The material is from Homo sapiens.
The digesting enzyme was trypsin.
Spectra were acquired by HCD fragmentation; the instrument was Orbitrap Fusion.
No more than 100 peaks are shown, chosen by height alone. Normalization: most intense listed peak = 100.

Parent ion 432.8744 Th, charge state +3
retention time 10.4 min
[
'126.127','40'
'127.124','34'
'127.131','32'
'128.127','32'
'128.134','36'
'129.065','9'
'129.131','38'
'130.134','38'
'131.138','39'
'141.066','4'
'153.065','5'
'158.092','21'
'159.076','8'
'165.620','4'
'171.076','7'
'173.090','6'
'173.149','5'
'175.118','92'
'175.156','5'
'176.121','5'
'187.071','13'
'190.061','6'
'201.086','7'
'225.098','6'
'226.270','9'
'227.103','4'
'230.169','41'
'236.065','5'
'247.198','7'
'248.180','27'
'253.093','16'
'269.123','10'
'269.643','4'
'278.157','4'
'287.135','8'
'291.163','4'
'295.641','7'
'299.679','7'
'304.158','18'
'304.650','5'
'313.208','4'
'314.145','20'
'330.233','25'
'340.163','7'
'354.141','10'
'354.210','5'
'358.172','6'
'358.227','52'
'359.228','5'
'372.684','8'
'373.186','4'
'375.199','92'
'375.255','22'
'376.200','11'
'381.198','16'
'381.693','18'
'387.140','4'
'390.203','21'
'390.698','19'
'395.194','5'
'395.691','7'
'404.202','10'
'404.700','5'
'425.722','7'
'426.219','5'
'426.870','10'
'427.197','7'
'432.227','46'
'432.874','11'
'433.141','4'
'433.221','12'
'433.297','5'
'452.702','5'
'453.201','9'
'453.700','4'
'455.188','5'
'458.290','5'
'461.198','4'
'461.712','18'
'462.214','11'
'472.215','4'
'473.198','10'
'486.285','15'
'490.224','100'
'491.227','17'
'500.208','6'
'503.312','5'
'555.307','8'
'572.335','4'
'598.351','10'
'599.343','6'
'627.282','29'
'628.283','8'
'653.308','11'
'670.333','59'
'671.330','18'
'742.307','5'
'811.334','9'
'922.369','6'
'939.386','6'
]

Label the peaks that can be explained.
175.12 → y1
304.16 → y2
375.20 → y3
490.22 → y4
627.28 → y5
314.15 → y5++
742.31 → y6
811.33 → y7
939.39 → y8
358.23 → b1
486.29 → b2
555.31 → b3
670.33 → b4
404.20 → b5++
461.71 → b6++
158.09 → y1-NH3
287.14 → y2-NH3
358.17 → y3-NH3
472.22 → y4-H2O
473.20 → y4-NH3
922.37 → y8-NH3
653.31 → b4-NH3
395.19 → b5-H2O++
453.20 → b6-NH3++
330.23 → a1
458.29 → a2
426.87 → precursor-H2O+++
427.20 → precursor-NH3+++
432.87 → precursor+++
159.08 → internal DA-CO
173.09 → internal AE-CO
187.07 → internal DA
201.09 → internal AE
225.10 → internal DH-CO
253.09 → internal DH
230.17 → cleaved tag
126.13 → tag reporter
127.12 → tag reporter
127.13 → tag reporter
128.13 → tag reporter
128.13 → tag reporter
129.13 → tag reporter
130.13 → tag reporter
131.14 → tag reporter
176.12 → y1 13C
359.23 → b1 13C
376.20 → y3 13C
404.70 → b5++ 13C
453.70 → b6-NH3++ 13C
462.21 → b6++ 13C
491.23 → y4 13C
628.28 → y5 13C

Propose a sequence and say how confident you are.
[TMT6plex]-QQS[Dehydrated]DHDAER
P(correct): 90%

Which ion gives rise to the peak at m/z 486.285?
Ion b2 is the peak at m/z 486.285: the first 2 residues (QQ), charge 1+.

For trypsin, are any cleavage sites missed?
Missed cleavages: none.

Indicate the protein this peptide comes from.
Plectin (PLEC, Q15149), residues 2576 to 2584.

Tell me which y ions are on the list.
y1, y2, y3, y4, y5, y6, y7 and y8.